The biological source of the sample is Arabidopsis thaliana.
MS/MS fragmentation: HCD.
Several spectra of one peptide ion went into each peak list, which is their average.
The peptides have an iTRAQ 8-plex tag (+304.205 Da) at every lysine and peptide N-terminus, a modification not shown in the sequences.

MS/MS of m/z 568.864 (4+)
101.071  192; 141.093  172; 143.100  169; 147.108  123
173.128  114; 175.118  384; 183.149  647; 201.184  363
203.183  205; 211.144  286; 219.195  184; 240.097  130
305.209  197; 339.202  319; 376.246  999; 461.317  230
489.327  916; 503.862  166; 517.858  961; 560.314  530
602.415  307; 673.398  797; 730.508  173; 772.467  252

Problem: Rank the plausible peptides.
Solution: ALIKPLQQVLANSLR
Estimated probability: 0.99
Could also be: -

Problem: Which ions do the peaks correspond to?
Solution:
Q immonium 101.071
y1 175.118
internal PL-CO 183.149
internal PL 211.144
cleaved tag 305.209
internal PLQ 339.202
b1 376.246
b2 489.327
b4++ 517.858
y5 560.314
b3 602.415
y6 673.398
y7 772.467

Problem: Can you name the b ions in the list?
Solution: b1, b2, b3 and b4.

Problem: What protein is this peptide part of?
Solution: ACT domain-containing protein ACR11 (ACR11, Q9FZ47), residues 263 to 277.

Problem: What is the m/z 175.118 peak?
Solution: m/z 175.118 is assigned as y1, that is, the last residue (R), charge 1+.

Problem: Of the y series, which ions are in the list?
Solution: y1, y5, y6 and y7.